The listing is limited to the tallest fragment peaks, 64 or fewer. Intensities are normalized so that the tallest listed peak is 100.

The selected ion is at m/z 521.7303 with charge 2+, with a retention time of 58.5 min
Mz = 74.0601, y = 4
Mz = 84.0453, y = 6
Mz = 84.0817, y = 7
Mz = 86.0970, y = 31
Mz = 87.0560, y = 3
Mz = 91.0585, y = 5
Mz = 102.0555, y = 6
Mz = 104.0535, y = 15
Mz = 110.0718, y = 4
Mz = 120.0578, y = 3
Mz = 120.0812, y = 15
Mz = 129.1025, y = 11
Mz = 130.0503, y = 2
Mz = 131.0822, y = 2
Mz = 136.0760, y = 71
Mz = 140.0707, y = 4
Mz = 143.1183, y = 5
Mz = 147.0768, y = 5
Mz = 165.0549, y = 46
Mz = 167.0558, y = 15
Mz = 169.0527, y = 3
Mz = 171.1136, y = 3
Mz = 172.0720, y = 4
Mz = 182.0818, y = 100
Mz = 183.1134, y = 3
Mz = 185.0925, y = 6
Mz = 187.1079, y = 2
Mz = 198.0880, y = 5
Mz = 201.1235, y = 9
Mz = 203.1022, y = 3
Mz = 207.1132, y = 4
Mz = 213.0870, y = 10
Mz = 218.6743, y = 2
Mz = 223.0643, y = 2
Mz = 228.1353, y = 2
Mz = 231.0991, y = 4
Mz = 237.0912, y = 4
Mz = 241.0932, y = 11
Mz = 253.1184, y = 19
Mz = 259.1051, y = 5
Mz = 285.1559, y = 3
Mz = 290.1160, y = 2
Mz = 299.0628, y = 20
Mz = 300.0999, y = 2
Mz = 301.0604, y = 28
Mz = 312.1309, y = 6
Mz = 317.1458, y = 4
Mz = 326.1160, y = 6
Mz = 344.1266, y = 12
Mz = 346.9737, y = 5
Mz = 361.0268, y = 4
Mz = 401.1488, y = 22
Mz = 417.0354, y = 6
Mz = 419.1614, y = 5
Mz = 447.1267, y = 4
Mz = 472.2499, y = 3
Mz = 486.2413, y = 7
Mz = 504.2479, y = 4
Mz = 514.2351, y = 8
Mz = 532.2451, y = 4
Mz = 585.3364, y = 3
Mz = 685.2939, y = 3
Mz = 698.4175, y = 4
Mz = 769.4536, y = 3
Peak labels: 182.08 y1, 253.12 y2, 231.10 b2, 419.16 b4, 532.25 b5, 213.09 b2-H2O, 344.13 b3-H2O, 401.15 b4-H2O, 514.24 b5-H2O, 685.29 b7-H2O, 102.06 a1, 203.10 a2, 504.25 a5, 143.12 internal GI-CO, 171.11 internal GI, 172.07 internal NG, 228.14 internal IN, 241.09 internal NGS-H2O, 259.11 internal NGS, 285.16 internal GIN, 290.12 internal TMG, 74.06 imm T, 84.05 imm E-H2O, 86.10 imm L/I, 87.06 imm N, 104.05 imm M, 136.08 imm Y
Interpretation: ETMGINGSAY, 99%
Modified residues: none; Formula: C43H67N11O17S; Calculated monoisotopic mass: 1041.4437 Da; Mass error: +2.2 ppm; Explained intensity: 58%; Cleavages seen: 5 of 9; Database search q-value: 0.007; Protein: NPC intracellular cholesterol transporter 1 (NPC1, O15118); Residues: 1067-1076; Neutral mass: 1041.446 Da; Stretches of unproven order: E1-T2, M3-G4, N6-S8

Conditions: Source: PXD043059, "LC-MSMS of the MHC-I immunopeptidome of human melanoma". In terms of species, the sample is from Homo sapiens. Recorded for this sample: extract: MHC class I immunoprecipitated peptides. The samples were not digested with a protease. What were the spectra measured on? orbitrap.